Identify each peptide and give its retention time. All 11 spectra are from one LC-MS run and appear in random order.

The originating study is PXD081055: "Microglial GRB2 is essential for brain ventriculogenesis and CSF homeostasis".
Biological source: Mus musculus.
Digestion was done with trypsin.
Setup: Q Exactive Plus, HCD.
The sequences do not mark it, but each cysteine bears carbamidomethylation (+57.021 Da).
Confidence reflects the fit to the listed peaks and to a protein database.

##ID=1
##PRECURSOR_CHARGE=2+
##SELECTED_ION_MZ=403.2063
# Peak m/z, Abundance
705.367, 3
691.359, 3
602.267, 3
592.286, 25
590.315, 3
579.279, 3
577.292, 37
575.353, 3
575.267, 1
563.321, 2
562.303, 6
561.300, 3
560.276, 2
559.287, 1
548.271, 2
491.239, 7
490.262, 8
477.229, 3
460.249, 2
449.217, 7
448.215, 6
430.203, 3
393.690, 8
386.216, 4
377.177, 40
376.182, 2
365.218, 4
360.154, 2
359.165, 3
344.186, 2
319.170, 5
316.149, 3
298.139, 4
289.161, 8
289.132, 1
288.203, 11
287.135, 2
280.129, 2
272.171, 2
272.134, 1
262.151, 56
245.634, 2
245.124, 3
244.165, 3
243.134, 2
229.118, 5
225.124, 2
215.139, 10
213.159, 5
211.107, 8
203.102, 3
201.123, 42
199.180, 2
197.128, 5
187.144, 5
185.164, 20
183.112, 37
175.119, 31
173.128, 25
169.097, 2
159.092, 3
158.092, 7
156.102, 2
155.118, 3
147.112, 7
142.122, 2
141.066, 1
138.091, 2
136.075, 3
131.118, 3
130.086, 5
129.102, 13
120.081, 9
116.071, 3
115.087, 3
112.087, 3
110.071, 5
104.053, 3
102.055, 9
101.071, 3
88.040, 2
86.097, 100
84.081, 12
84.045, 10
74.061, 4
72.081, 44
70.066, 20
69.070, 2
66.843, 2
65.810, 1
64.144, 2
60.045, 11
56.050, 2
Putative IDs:
1. EVSLDSR, strong
What each peak is: 175.12 -> y_1 | 262.15 -> y_2 | 377.18 -> y_3 | 490.26 -> y_4 | 245.63 -> y_4 2+ | 577.29 -> y_5 | 229.12 -> b_2 | 316.15 -> b_3 | 158.09 -> y_1-NH3 | 245.12 -> y_2-NH3 | 359.17 -> y_3-H2O | 360.15 -> y_3-NH3 | 559.29 -> y_5-H2O | 211.11 -> b_2-H2O | 298.14 -> b_3-H2O | 102.06 -> a_1 | 201.12 -> a_2 | 60.05 -> imm S | 72.08 -> imm V | 84.05 -> imm E-H2O | 86.10 -> imm L/I | 88.04 -> imm D | 112.09 -> imm R-NH3
Recorded at 26.9 min

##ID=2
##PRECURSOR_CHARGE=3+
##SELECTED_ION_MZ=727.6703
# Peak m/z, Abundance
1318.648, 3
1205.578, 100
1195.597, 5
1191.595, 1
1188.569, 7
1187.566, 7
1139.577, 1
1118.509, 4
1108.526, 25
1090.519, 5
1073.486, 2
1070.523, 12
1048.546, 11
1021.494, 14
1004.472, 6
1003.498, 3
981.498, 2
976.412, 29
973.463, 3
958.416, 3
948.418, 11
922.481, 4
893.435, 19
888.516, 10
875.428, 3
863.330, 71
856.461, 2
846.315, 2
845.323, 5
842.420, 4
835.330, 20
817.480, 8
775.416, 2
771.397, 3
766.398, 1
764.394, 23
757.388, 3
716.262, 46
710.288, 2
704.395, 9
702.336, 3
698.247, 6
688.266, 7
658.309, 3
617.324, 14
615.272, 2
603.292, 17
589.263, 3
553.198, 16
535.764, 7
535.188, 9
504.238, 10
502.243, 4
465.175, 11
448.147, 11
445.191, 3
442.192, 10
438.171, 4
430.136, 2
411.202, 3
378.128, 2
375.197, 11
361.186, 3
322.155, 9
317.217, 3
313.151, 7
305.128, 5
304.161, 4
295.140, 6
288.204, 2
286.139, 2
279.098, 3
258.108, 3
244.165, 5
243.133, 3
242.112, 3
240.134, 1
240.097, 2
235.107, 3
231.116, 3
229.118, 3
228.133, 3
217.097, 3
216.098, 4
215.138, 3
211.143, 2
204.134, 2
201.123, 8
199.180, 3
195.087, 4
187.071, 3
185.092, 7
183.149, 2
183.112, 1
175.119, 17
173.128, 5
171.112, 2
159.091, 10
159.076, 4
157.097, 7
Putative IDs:
1. HGAGDDYFIPSQEFLEAER, very strong
What each peak is: 175.12 -> y_1 | 304.16 -> y_2 | 375.20 -> y_3 | 504.24 -> y_4 | 617.32 -> y_5 | 764.39 -> y_6 | 893.44 -> y_7 | 1021.49 -> y_8 | 1108.53 -> y_9 | 1205.58 -> y_10 | 603.29 -> y_10 2+ | 1318.65 -> y_11 | 195.09 -> b_2 | 438.17 -> b_5 | 553.20 -> b_6 | 716.26 -> b_7 | 863.33 -> b_8 | 976.41 -> b_9 | 875.43 -> y_7-H2O | 1004.47 -> y_8-NH3 | 502.24 -> y_8-H2O 2+ | 1090.52 -> y_9-H2O | 1187.57 -> y_10-H2O | 535.19 -> b_6-H2O | 698.25 -> b_7-H2O | 845.32 -> b_8-H2O | 688.27 -> a_7 | 835.33 -> a_8 | 948.42 -> a_9 | 157.10 -> internal PS-CO | 183.15 -> internal IP-CO | 185.09 -> internal PS | 211.14 -> internal IP | 215.14 -> internal LE-CO | 216.10 -> internal SQ | 240.10 -> internal QE-H2O | 243.13 -> internal LE | 258.11 -> internal QE | 279.10 -> internal DY | 295.14 -> internal PSQ-H2O | 313.15 -> internal PSQ | 442.19 -> internal PSQE | 589.26 -> internal PSQEF | 1188.57 -> y_10-H2O isotope
Recorded at 115.0 min

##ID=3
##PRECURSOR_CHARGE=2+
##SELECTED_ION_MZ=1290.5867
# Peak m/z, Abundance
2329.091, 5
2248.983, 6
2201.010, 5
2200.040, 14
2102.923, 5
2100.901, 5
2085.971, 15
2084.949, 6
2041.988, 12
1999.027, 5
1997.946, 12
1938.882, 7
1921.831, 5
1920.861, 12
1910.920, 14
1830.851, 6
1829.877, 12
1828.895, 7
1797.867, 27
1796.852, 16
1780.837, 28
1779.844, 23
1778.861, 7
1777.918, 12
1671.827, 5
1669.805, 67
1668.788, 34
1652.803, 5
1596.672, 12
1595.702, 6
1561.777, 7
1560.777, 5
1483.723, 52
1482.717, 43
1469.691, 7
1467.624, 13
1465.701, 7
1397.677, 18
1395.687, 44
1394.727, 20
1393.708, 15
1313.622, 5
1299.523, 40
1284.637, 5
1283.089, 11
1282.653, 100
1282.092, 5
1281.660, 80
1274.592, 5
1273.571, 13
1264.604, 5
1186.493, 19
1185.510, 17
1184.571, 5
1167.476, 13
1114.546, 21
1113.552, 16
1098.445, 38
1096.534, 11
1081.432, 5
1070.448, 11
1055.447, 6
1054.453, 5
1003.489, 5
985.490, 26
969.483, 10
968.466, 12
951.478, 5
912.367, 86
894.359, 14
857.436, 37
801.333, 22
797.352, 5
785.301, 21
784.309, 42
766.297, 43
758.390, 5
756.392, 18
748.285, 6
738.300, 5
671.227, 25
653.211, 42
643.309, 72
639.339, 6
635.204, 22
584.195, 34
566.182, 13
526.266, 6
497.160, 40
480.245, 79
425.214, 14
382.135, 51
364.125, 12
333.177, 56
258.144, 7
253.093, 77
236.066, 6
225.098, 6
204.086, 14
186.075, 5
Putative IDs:
1. DHEDSSLQWSNPAQQTLYFGEK, very strong
What each peak is: 333.18 -> y_3 | 480.25 -> y_4 | 643.31 -> y_5 | 756.39 -> y_6 | 857.44 -> y_7 | 985.49 -> y_8 | 1113.55 -> y_9 | 1184.57 -> y_10 | 1281.66 -> y_11 | 1395.69 -> y_12 | 1482.72 -> y_13 | 1668.79 -> y_14 | 1796.85 -> y_15 | 253.09 -> b_2 | 382.14 -> b_3 | 497.16 -> b_4 | 584.20 -> b_5 | 671.23 -> b_6 | 784.31 -> b_7 | 912.37 -> b_8 | 1098.45 -> b_9 | 1299.52 -> b_11 | 1467.62 -> b_13 | 2100.90 -> b_18 | 258.14 -> y_2-H2O | 968.47 -> y_8-NH3 | 1096.53 -> y_9-NH3 | 1264.60 -> y_11-NH3 | 1465.70 -> y_13-NH3 | 1778.86 -> y_15-H2O | 1779.84 -> y_15-NH3 | 364.13 -> b_3-H2O | 566.18 -> b_5-H2O | 653.21 -> b_6-H2O | 766.30 -> b_7-H2O | 894.36 -> b_8-H2O | 1081.43 -> b_9-NH3 | 1167.48 -> b_10-H2O | 1920.86 -> b_17-NH3 | 225.10 -> a_2 | 1070.45 -> a_9 | 1282.09 -> precursor-NH3 2+ | 425.21 -> internal PAQQ | 1114.55 -> y_9 isotope | 1282.65 -> y_11 isotope | 1483.72 -> y_13 isotope | 1669.81 -> y_14 isotope | 1780.84 -> y_15-NH3 isotope | 1797.87 -> y_15 isotope
Recorded at 110.8 min

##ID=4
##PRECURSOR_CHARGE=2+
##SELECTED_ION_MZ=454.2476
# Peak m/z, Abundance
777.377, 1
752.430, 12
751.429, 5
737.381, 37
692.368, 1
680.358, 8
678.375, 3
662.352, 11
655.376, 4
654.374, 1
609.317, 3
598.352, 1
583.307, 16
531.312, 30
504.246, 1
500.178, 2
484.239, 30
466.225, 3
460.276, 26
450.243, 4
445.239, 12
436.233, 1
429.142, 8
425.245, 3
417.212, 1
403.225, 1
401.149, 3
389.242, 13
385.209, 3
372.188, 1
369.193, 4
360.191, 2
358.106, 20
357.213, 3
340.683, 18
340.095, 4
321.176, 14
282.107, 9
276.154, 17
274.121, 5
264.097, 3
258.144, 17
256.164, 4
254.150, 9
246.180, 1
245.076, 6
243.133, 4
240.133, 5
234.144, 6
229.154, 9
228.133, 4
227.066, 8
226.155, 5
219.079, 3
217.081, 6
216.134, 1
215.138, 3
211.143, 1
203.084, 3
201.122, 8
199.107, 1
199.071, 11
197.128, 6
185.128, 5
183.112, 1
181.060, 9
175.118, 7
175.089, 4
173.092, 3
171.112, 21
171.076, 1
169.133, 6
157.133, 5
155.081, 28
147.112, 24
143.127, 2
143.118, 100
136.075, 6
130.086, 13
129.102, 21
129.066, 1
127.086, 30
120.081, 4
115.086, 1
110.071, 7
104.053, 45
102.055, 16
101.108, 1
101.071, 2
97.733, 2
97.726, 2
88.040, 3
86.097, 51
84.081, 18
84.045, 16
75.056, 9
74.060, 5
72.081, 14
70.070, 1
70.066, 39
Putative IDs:
1. GIGPVYSSK, very strong
What each peak is: 147.11 -> y_1 | 234.14 -> y_2 | 321.18 -> y_3 | 484.24 -> y_4 | 583.31 -> y_5 | 680.36 -> y_6 | 340.68 -> y_6 2+ | 737.38 -> y_7 | 369.19 -> y_7 2+ | 171.11 -> b_2 | 228.13 -> b_3 | 129.10 -> y_1-H2O | 130.09 -> y_1-NH3 | 216.13 -> y_2-H2O | 466.23 -> y_4-H2O | 662.35 -> y_6-H2O | 360.19 -> y_7-H2O 2+ | 143.12 -> a_2 | 445.24 -> precursor-H2O 2+ | 127.09 -> internal GP-CO | 155.08 -> internal GP | 169.13 -> internal PV-CO | 197.13 -> internal PV | 254.15 -> internal GPV | 417.21 -> internal GPVY | 70.07 -> imm P | 72.08 -> imm V | 84.08 -> imm K-NH3 | 86.10 -> imm L/I | 101.11 -> imm K | 136.08 -> imm Y
Likely also present: EDMAALEK [z=2] - 245.08 -> b_2 | 276.15 -> y_2 | 389.24 -> y_3 | 460.28 -> y_4 | 531.31 -> y_5 | 777.38 -> y_7
Recorded at 36.6 min

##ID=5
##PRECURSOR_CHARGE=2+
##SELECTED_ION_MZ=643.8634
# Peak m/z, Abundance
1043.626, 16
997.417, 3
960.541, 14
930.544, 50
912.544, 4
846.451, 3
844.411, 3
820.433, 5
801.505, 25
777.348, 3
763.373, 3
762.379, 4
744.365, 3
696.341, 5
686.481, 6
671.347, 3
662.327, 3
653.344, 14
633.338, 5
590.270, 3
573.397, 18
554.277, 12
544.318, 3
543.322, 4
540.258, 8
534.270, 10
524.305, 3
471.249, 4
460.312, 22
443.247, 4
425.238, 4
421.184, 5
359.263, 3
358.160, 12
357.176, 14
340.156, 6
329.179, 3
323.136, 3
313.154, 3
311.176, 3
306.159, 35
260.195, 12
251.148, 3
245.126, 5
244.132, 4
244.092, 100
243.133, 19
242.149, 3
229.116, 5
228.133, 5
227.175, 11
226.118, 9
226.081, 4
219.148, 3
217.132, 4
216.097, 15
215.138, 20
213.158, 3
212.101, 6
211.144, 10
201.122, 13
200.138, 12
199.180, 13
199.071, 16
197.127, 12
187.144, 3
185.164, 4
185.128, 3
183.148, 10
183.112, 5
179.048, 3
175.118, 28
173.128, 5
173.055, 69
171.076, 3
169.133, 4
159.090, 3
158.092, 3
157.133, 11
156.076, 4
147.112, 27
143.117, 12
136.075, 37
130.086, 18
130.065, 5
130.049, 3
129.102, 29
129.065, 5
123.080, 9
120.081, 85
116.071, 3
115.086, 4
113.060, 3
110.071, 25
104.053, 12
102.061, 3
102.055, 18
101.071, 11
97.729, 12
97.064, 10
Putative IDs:
1. DGAIEDIITVLK, very strong
What each peak is: 147.11 -> y_1 | 260.20 -> y_2 | 359.26 -> y_3 | 460.31 -> y_4 | 573.40 -> y_5 | 686.48 -> y_6 | 801.51 -> y_7 | 930.54 -> y_8 | 1043.63 -> y_9 | 173.06 -> b_2 | 244.09 -> b_3 | 357.18 -> b_4 | 129.10 -> y_1-H2O | 130.09 -> y_1-NH3 | 912.54 -> y_8-H2O | 226.08 -> b_3-H2O | 216.10 -> a_3 | 329.18 -> a_4 | 242.15 -> internal GAI | 358.16 -> internal IED | 443.25 -> internal DIIT | 102.06 -> imm E
Recorded at 149.4 min

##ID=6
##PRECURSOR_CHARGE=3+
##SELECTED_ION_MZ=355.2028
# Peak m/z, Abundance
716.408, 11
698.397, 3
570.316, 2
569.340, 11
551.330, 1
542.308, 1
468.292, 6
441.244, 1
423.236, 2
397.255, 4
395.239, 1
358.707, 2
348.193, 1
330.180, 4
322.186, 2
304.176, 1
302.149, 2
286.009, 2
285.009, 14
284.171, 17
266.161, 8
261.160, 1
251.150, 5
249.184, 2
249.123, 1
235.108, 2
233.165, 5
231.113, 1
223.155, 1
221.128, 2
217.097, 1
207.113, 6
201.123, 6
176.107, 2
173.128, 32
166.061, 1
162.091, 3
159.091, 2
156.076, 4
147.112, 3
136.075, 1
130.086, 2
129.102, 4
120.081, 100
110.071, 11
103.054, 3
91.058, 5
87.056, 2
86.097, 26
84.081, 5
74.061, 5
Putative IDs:
1. FSLFTAIHK, very strong
What each peak is: 147.11 -> y_1 | 74.06 -> y_1 2+ | 284.17 -> y_2 | 397.26 -> y_3 | 468.29 -> y_4 | 569.34 -> y_5 | 716.41 -> y_6 | 358.71 -> y_6 2+ | 235.11 -> b_2 | 348.19 -> b_3 | 129.10 -> y_1-H2O | 130.09 -> y_1-NH3 | 266.16 -> y_2-H2O | 551.33 -> y_5-H2O | 698.40 -> y_6-H2O | 217.10 -> b_2-H2O | 330.18 -> b_3-H2O | 207.11 -> a_2 | 173.13 -> internal SL-CO | 201.12 -> internal SL | 221.13 -> internal FT-CO | 223.16 -> internal IH-CO | 231.11 -> internal FT-H2O | 233.17 -> internal LF-CO | 249.12 -> internal FT | 251.15 -> internal IH | 261.16 -> internal LF | 322.19 -> internal AIH | 423.24 -> internal TAIH | 84.08 -> imm K-NH3 | 86.10 -> imm L/I | 110.07 -> imm H | 120.08 -> imm F
Recorded at 99.8 min

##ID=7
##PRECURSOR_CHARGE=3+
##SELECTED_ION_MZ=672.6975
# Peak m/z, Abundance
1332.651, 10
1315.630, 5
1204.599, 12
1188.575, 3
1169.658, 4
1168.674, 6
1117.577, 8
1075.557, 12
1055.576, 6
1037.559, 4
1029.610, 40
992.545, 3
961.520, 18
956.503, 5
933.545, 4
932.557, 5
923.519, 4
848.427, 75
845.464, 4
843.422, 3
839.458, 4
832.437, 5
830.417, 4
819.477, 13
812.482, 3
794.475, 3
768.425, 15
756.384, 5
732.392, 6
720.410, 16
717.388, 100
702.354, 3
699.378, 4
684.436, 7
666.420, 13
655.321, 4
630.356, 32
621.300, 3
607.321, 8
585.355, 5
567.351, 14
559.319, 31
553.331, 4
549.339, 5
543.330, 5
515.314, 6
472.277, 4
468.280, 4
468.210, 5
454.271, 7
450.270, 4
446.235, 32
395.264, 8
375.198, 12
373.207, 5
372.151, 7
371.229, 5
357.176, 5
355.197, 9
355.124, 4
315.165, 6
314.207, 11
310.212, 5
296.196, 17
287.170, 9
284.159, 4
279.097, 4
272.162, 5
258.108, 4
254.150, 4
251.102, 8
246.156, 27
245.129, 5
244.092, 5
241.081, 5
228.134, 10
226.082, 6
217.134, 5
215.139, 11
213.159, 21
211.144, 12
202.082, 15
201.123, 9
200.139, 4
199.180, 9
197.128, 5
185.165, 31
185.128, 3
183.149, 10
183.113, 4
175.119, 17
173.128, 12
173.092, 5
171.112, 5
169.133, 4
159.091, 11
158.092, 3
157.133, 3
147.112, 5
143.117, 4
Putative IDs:
1. VLTVTAVQENLMSALAEAR, very strong
What each peak is: 175.12 -> y_1 | 246.16 -> y_2 | 375.20 -> y_3 | 446.24 -> y_4 | 559.32 -> y_5 | 630.36 -> y_6 | 717.39 -> y_7 | 848.43 -> y_8 | 961.52 -> y_9 | 1075.56 -> y_10 | 1204.60 -> y_11 | 1332.65 -> y_12 | 213.16 -> b_2 | 314.21 -> b_3 | 585.36 -> b_6 | 812.48 -> b_8 | 1055.58 -> b_10 | 158.09 -> y_1-NH3 | 699.38 -> y_7-H2O | 830.42 -> y_8-H2O | 1315.63 -> y_12-NH3 | 843.42 -> y_16-NH3 2+ | 296.20 -> b_3-H2O | 395.26 -> b_4-H2O | 567.35 -> b_6-H2O | 666.42 -> b_7-H2O | 794.48 -> b_8-H2O | 923.52 -> b_9-H2O | 1037.56 -> b_10-H2O | 185.17 -> a_2 | 143.12 -> internal AV-CO | 157.13 -> internal AL-CO | 171.11 -> internal AV | 173.09 -> internal TA | 173.13 -> internal TV-CO | 183.11 -> internal TV-H2O | 185.13 -> internal AL | 197.13 -> internal LT-H2O | 200.14 -> internal VQ-CO | 201.12 -> internal TV | 215.14 -> internal LT | 226.08 -> internal EN-H2O | 228.13 -> internal VQ | 244.09 -> internal EN | 254.15 -> internal VTA-H2O | 258.11 -> internal QE | 272.16 -> internal VTA | 357.18 -> internal VQE | 371.23 -> internal VTAV | 372.15 -> internal QEN | 373.21 -> internal TVTA
Likely also present: SGGLPLVLSMLTR [z=2] - 202.08 -> b_3 | 315.17 -> b_4 | 607.32 -> y_5 | 720.41 -> y_6 | 819.48 -> y_7 | 932.56 -> y_8 | 1029.61 -> y_9 | 1169.66 -> b_12
Recorded at 157.9 min

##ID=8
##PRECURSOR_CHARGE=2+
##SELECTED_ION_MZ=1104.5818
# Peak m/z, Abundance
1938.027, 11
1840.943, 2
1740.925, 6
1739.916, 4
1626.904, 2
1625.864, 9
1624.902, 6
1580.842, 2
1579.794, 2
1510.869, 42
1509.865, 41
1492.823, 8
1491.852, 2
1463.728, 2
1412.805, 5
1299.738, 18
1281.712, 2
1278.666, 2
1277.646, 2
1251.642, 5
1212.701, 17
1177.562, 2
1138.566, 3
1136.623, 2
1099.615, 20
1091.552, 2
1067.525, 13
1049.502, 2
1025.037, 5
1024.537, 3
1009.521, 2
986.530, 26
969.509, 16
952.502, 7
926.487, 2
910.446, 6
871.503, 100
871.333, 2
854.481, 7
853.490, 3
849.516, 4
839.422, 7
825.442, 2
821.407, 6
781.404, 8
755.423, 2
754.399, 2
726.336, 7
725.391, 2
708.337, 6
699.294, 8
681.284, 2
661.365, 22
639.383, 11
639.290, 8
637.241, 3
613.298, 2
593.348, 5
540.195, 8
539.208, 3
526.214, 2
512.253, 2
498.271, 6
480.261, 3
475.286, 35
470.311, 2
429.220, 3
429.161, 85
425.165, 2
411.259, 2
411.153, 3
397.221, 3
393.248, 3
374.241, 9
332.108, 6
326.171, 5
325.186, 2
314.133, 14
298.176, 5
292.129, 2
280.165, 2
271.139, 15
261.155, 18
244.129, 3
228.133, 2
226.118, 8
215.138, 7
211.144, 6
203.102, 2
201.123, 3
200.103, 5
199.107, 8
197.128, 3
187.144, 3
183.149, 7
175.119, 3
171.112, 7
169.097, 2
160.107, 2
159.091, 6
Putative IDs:
1. AAQPTDDPLSLLDPLWTLNK, very strong
What each peak is: 261.16 -> y_2 | 374.24 -> y_3 | 475.29 -> y_4 | 661.37 -> y_5 | 871.50 -> y_7 | 986.53 -> y_8 | 1099.62 -> y_9 | 1212.70 -> y_10 | 1299.74 -> y_11 | 1412.81 -> y_12 | 1509.87 -> y_13 | 1624.90 -> y_14 | 1739.92 -> y_15 | 1938.03 -> y_17 | 969.51 -> y_17 2+ | 271.14 -> b_3 | 699.29 -> b_7 | 244.13 -> y_2-NH3 | 853.49 -> y_7-H2O | 854.48 -> y_7-NH3 | 1281.71 -> y_11-H2O | 1491.85 -> y_13-H2O | 1492.82 -> y_13-NH3 | 1024.54 -> y_18-H2O 2+ | 1025.04 -> y_18-NH3 2+ | 681.28 -> b_7-H2O | 171.11 -> internal PT-CO | 183.15 -> internal PL-CO | 187.14 -> internal TL-CO | 197.13 -> internal TL-H2O | 199.11 -> internal PT | 200.10 -> internal AQ | 201.12 -> internal LS | 211.14 -> internal PL | 215.14 -> internal TL | 226.12 -> internal QP | 228.13 -> internal LN | 280.17 -> internal PLS-H2O | 298.18 -> internal PLS | 314.13 -> internal PTD | 326.17 -> internal DPL | 332.11 -> internal TDD | 397.22 -> internal PLW | 411.26 -> internal PLSL | 429.16 -> internal PTDD | 498.27 -> internal PLWT | 512.25 -> internal DPLW | 526.21 -> internal PTDDP | 159.09 -> imm W | 1510.87 -> y_13 isotope | 1740.93 -> y_15 isotope
Recorded at 164.1 min

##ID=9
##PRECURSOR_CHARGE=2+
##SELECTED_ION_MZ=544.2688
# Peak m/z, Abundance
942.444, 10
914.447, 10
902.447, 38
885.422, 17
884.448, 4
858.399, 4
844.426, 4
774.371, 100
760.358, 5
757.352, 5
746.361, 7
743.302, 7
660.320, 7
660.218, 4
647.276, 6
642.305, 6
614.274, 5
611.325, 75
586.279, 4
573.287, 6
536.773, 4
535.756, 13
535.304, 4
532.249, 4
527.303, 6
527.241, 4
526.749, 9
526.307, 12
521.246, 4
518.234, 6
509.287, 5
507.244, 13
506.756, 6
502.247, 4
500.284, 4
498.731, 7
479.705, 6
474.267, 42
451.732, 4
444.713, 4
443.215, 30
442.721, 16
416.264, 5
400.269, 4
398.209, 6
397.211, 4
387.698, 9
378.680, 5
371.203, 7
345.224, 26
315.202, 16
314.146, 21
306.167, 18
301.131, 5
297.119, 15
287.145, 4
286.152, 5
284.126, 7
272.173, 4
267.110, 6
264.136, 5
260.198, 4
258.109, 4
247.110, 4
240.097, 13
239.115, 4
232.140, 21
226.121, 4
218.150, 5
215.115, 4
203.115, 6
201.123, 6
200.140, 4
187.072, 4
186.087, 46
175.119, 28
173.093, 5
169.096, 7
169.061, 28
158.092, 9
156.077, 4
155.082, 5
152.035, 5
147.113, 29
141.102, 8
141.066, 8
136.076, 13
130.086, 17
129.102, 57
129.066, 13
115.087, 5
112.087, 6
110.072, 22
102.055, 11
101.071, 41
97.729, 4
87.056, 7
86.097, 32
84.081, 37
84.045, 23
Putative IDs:
1. GQQYHEIGR, very strong
What each peak is: 175.12 -> y_1 | 232.14 -> y_2 | 345.22 -> y_3 | 474.27 -> y_4 | 611.33 -> y_5 | 306.17 -> y_5 2+ | 387.70 -> y_6 2+ | 902.45 -> y_7 | 451.73 -> y_7 2+ | 186.09 -> b_2 | 314.15 -> b_3 | 614.27 -> b_5 | 215.12 -> y_2-NH3 | 885.42 -> y_7-NH3 | 442.72 -> y_7-H2O 2+ | 443.22 -> y_7-NH3 2+ | 506.76 -> y_8-H2O 2+ | 507.24 -> y_8-NH3 2+ | 169.06 -> b_2-NH3 | 297.12 -> b_3-NH3 | 158.09 -> a_2 | 286.15 -> a_3 | 535.76 -> precursor-NH3 2+ | 239.12 -> internal HE-CO | 267.11 -> internal HE | 301.13 -> internal YH | 84.05 -> imm E-H2O | 86.10 -> imm L/I | 101.07 -> imm Q | 102.06 -> imm E | 110.07 -> imm H | 112.09 -> imm R-NH3 | 136.08 -> imm Y
Likely also present: RVDMASNPAK [z=2] - 147.11 -> y_1 | 218.15 -> y_2 | 315.20 -> y_3 | 371.20 -> b_3 | 502.25 -> b_4 | 942.44 -> b_9
Recorded at 20.8 min

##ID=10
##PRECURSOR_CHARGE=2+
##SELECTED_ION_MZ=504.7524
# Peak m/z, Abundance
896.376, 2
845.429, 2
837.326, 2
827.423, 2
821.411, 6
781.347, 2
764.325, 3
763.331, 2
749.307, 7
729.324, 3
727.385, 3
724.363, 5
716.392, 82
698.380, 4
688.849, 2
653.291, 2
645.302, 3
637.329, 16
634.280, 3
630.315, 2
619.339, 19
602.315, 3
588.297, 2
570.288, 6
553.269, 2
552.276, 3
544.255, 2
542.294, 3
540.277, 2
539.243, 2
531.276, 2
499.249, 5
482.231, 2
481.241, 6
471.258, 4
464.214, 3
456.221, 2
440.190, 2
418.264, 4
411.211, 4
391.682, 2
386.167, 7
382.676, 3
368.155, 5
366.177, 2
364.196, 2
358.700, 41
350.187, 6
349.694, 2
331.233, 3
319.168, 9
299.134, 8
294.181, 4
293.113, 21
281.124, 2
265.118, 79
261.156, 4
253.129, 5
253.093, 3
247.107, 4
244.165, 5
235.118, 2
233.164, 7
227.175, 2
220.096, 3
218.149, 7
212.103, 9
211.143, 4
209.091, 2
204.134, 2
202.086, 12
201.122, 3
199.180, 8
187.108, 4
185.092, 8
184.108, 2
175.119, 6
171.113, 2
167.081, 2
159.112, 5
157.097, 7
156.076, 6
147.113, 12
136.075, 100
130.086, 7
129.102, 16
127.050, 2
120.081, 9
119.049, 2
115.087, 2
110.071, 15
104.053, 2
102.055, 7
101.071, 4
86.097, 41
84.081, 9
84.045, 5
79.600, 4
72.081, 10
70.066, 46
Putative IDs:
1. YEPNSSLAK, very strong
What each peak is: 147.11 -> y_1 | 218.15 -> y_2 | 331.23 -> y_3 | 418.26 -> y_4 | 619.34 -> y_6 | 716.39 -> y_7 | 358.70 -> y_7 2+ | 845.43 -> y_8 | 293.11 -> b_2 | 129.10 -> y_1-H2O | 130.09 -> y_1-NH3 | 201.12 -> y_2-NH3 | 602.32 -> y_6-NH3 | 698.38 -> y_7-H2O | 349.69 -> y_7-H2O 2+ | 350.19 -> y_7-NH3 2+ | 827.42 -> y_8-H2O | 265.12 -> a_2 | 184.11 -> internal PN-CO | 212.10 -> internal PN | 281.12 -> internal PNS-H2O | 299.13 -> internal PNS | 386.17 -> internal PNSS | 499.25 -> internal PNSSL | 570.29 -> internal PNSSLA | 70.07 -> imm P | 84.05 -> imm E-H2O | 84.08 -> imm K-NH3 | 86.10 -> imm L/I | 102.06 -> imm E | 136.08 -> imm Y
Recorded at 27.4 min

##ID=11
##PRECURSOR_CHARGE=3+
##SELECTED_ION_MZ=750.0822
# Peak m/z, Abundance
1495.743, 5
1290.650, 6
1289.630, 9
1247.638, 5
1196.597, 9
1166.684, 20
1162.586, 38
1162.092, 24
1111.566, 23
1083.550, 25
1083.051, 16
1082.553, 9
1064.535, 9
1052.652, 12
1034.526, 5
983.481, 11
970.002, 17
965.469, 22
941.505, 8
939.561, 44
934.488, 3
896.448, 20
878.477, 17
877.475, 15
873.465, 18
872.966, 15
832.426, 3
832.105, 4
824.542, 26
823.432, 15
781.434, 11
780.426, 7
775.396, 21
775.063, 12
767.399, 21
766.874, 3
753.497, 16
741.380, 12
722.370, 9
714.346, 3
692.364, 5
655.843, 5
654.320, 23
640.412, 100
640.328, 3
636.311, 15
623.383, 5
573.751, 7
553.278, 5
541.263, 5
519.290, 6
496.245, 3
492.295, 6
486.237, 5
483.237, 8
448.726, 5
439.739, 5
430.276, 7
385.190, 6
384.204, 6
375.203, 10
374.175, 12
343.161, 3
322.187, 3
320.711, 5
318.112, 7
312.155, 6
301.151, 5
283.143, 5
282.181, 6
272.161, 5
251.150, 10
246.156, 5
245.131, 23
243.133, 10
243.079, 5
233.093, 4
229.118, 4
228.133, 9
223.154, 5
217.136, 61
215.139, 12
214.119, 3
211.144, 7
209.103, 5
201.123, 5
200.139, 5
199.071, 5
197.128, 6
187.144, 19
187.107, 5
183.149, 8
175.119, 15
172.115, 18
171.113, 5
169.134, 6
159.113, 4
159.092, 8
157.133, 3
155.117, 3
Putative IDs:
1. HLSSAGTIESVNLDAIPLAIAR, very strong
What each peak is: 175.12 -> y_1 | 246.16 -> y_2 | 430.28 -> y_4 | 640.41 -> y_6 | 320.71 -> y_6 2+ | 753.50 -> y_7 | 824.54 -> y_8 | 939.56 -> y_9 | 1052.65 -> y_10 | 1166.68 -> y_11 | 251.15 -> b_2 | 496.25 -> b_5 | 553.28 -> b_6 | 654.32 -> b_7 | 767.40 -> b_8 | 384.20 -> b_8 2+ | 896.45 -> b_9 | 448.73 -> b_9 2+ | 983.48 -> b_10 | 1082.55 -> b_11 | 1196.60 -> b_12 | 1495.74 -> b_15 | 623.38 -> y_6-NH3 | 636.31 -> b_7-H2O | 375.20 -> b_8-H2O 2+ | 965.47 -> b_10-H2O | 483.24 -> b_10-H2O 2+ | 1064.54 -> b_11-H2O | 223.15 -> a_2 | 272.16 -> internal GTI | 282.18 -> internal AIP | 301.15 -> internal SVN | 343.16 -> internal NLD
Recorded at 136.7 min